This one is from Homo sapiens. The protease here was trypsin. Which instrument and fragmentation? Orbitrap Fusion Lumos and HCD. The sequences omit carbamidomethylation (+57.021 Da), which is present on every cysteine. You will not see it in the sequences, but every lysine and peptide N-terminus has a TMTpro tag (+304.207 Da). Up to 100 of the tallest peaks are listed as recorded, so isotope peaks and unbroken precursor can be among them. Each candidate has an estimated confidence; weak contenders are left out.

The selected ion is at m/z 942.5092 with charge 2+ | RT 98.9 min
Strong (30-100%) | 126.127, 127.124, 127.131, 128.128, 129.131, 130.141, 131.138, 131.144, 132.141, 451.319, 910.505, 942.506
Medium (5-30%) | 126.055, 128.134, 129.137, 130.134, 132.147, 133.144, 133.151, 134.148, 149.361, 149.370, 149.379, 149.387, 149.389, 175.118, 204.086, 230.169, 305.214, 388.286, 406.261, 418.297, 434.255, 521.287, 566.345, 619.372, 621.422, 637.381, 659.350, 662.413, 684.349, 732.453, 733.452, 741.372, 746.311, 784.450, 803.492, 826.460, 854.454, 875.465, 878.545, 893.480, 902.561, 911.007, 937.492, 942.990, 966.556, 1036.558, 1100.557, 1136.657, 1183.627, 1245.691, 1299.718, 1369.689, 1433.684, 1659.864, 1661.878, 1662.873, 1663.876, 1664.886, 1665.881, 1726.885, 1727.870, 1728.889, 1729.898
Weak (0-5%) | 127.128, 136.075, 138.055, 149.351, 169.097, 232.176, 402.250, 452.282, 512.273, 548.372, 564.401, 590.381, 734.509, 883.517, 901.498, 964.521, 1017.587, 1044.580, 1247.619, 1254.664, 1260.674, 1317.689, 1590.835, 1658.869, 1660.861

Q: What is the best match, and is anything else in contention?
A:
#1 TDYGLM(+15.99)VFADK	firm

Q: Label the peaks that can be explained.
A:
451.319 → y1
566.345 → y2
637.381 → y3
784.450 → y4
883.517 → y5
406.261 → b1
521.287 → b2
684.349 → b3
741.372 → b4
854.454 → b5
1100.557 → b7
1247.619 → b8
1433.684 → b10
619.372 → y3-H2O
966.556 → y6-CH4SO
1136.657 → y8-CH4SO
1183.627 → y8-NH3
1299.718 → y9-CH4SO
937.492 → b6-CH4SO
1036.558 → b7-CH4SO
1254.664 → b9-CH4SO
1369.689 → b10-CH4SO
826.460 → a5
910.505 → prec-CH4SO++
942.506 → prec++
136.075 → imm. Y
305.214 → tag ion
126.127 → reporter ion
127.124 → reporter ion
127.128 → reporter ion
127.131 → reporter ion
128.128 → reporter ion
128.134 → reporter ion
129.131 → reporter ion
129.137 → reporter ion
130.134 → reporter ion
130.141 → reporter ion
131.138 → reporter ion
131.144 → reporter ion
132.141 → reporter ion
132.147 → reporter ion
133.144 → reporter ion
133.151 → reporter ion
134.148 → reporter ion
911.007 → prec-CH4SO++ isotope